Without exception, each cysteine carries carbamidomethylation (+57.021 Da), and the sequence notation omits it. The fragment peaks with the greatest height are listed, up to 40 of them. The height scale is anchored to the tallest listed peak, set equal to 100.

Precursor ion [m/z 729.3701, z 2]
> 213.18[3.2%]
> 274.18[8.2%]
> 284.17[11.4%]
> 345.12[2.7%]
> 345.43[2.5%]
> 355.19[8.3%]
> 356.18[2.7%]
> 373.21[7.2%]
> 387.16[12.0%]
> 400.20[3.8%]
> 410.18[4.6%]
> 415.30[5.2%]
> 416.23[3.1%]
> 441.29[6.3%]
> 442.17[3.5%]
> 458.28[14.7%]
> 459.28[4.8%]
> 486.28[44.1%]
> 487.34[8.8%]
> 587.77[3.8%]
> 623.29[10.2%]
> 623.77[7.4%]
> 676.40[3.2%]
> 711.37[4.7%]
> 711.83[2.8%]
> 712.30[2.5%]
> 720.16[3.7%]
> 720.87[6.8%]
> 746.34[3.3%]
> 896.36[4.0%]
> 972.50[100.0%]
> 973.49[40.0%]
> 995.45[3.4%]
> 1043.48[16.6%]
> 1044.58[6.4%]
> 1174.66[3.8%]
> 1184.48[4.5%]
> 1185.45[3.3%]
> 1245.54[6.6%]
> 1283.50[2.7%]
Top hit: VLAMAPESNEAAVR, probability 0.99
Elemental formula: C61H104N18O21S
Theoretical neutral mass: 1456.7344 Da
Backbone bonds with an ion: 9 of 13
Species: Prymnesium parvum
Neutral mass: 1456.726 Da
Order not shown by the fragments: V1-L2, P6-E7, S8-E10
Peaks accounted for: [(213.18, "b2"), (274.18, "y2"), (284.17, "b3"), (345.12, "y3"), (387.16, "a4"), (415.30, "b4"), (416.23, "y4"), (458.28, "a5"), (486.28, "b5"), (487.34, "b5+i"), (587.77, "y11(2+)"), (623.29, "y12(2+)"), (746.34, "y7"), (896.36, "b9-NH3"), (972.50, "y9"), (973.49, "y9+i"), (1043.48, "y10"), (1044.58, "y10+i"), (1174.66, "y11"), (1184.48, "b12"), (1185.45, "b12+i"), (1245.54, "y12"), (1283.50, "b13")]

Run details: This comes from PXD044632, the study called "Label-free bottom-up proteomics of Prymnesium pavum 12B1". In terms of species, the sample is from Prymnesium parvum. Recorded for this sample: strain: 12B1; material: lyophilized cell pellet; extract: tryptic peptides (urea/SDS lysate). The peptides come from proteins digested with trypsin. The peptide ions were fragmented by CID; the mass spectrometer was Orbitrap Fusion. Fragments were measured at unit resolution, so match them within 0.5 m/z.